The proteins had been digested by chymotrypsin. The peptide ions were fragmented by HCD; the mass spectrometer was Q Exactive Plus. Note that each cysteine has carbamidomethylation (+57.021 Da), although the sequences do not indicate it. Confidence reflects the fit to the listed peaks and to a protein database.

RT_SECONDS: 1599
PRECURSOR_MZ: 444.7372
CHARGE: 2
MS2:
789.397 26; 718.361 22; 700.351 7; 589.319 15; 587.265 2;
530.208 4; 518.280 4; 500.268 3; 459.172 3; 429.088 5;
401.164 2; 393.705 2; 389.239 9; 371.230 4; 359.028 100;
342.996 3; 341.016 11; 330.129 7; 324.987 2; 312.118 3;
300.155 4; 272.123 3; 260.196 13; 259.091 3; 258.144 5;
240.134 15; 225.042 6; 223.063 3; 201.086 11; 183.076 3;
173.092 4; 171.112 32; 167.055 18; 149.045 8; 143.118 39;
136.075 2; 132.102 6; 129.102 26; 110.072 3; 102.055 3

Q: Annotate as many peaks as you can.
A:
m/z 102.06: Imm-E
m/z 132.10: y1
m/z 143.12: a2
m/z 171.11: b2
m/z 173.09: int. AE-CO
m/z 183.08: int. AE-H2O
m/z 201.09: int. AE
m/z 240.13: int. EK-H2O
m/z 258.14: int. EK
m/z 259.09: int. EE
m/z 260.20: y2
m/z 272.12: int. AEA
m/z 300.16: b3
m/z 312.12: int. EAE-H2O
m/z 330.13: int. EAE
m/z 371.23: y3-H2O
m/z 389.24: y3
m/z 401.16: int. AEAE
m/z 459.17: int. EAEE
m/z 500.27: y4-H2O
m/z 518.28: y4
m/z 589.32: y5
m/z 700.35: y6-H2O
m/z 718.36: y6
m/z 789.40: y7

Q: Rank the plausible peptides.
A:
1. VAEAEEKL (prob. 99%)

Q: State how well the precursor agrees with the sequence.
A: By calculation the m/z is 444.7373, which means an error of -0.2 ppm.

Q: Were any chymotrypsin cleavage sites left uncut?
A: None.